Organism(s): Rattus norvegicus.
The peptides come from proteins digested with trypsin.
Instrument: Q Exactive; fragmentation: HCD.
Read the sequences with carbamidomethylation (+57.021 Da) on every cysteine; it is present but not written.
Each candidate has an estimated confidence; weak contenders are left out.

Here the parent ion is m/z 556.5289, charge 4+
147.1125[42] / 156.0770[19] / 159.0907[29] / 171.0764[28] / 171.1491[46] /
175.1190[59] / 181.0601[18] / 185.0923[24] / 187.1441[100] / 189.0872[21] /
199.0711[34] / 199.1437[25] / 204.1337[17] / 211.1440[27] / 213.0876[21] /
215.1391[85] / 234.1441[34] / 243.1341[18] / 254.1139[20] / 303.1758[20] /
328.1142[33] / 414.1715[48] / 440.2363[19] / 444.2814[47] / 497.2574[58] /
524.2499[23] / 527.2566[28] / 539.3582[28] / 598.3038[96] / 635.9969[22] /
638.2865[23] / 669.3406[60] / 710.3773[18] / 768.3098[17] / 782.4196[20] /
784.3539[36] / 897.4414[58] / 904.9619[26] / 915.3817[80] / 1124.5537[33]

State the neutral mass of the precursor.
The m/z less the proton mass (1.00728), all multiplied by 4, is 2222.086 Da.

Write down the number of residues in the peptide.
The peptide has 20 residues.

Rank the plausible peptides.
ESTPDDLLRPSTELATGHQR (firm)

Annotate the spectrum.
598.3038: y5 | 669.3406: y6 | 175.1190: y1 | 497.2574: y4 | 199.0711: b2-H2O | 328.1142: int PDD | 1124.5537: b10 | 904.9619: y16(2+) | 635.9969: y17(3+) | 189.0872: a2 | 782.4196: y7 | 303.1758: y2 | 440.2363: y3 | 710.3773: int PDDLLR

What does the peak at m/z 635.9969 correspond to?
At m/z 635.9969: y17(3+), corresponding to the last 17 residues (PDDLLRPSTELATGHQR), charge 3+.